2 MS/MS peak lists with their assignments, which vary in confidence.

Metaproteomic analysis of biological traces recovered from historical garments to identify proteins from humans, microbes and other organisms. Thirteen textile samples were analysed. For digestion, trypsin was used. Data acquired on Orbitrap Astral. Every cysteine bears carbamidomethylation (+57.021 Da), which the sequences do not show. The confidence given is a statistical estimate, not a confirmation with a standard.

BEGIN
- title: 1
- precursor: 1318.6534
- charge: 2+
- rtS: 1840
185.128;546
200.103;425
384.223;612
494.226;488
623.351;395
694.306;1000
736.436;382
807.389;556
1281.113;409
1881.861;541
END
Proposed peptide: AIAQVGTISANSDDSIGNIIAEAM(+15.99)EK picked at isotope +2
Match confidence: low, 55%
Other candidates: none of these (low, 45%)
Peak labels: 185.128: b2; 200.103: internal AQ; 384.223: b4; 494.226: y4; 623.351: b7-H2O; 694.306: y6; 736.436: b8-H2O; 807.389: y7

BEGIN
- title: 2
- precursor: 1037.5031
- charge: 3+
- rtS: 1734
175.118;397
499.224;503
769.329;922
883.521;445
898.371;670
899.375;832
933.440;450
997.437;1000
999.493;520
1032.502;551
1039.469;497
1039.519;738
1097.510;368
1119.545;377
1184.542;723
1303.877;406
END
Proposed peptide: VGKEGVITVEEGSGLDNELSVVEGM(+15.99)QFDR picked at isotope +1
Match confidence: low, 50%
Other candidates: VGKEGVITVEEGSGLDN(+0.98)ELSVVEGM(+15.99)QFDR (very low, 10%); none of these (low, 40%)
The 1 Da shift has two readings: isotope or deamidation.
Peak labels (best match): 175.118: y1; 499.224: y8++; 769.329: y6; 883.521: b9; 898.371: y7; 899.375: y7 M+1; 933.440: y8-CH4SO; 997.437: y8; 1032.502: y9-CH4SO; 1119.545: y10-CH4SO